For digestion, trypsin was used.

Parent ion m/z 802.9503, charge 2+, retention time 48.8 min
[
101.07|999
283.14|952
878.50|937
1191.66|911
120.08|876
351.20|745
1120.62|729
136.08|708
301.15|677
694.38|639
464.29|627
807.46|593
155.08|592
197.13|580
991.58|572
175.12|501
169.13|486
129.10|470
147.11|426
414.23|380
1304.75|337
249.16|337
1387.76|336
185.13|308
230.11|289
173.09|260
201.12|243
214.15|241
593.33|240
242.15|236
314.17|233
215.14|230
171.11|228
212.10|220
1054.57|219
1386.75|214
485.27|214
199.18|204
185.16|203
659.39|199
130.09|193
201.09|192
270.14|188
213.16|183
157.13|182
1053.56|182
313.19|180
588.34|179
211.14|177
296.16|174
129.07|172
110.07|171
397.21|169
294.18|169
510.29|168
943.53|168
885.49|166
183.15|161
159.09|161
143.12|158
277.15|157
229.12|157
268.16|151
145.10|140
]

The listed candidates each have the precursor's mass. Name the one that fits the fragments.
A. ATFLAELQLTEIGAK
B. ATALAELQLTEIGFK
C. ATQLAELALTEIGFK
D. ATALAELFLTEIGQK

Chosen: C (ATQLAELALTEIGFK). Per candidate, the matched b and y ions number 3 for A, 8 for B, 16 for C and 2 for D.

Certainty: confident, 99%
Fragment assignments:
Q immonium: 101.07
F immonium: 120.08
y1-H2O: 129.10
y1-NH3: 130.09
internal IG-CO: 143.12
a2: 145.10
y1: 147.11
b2-H2O: 155.08
internal LA-CO: 157.13
internal IG: 171.11
b2: 173.09
internal LA: 185.13
internal LT-H2O: 197.13
internal AE: 201.09
internal TQ-H2O: 212.10
internal QL-CO: 214.15
internal LT: 215.14
internal TQ: 230.11
internal QL: 242.15
y2-NH3: 277.15
b3-H2O: 283.14
y2: 294.18
internal LAE-H2O: 296.16
b3: 301.15
internal QLA: 313.19
internal LAE: 314.17
y3: 351.20
b4-NH3: 397.21
b4: 414.23
y4: 464.29
b5: 485.27
y5: 593.33
y6: 694.38
y7: 807.46
y8: 878.50
y9: 991.58
y10: 1120.62
y11: 1191.66
y12: 1304.75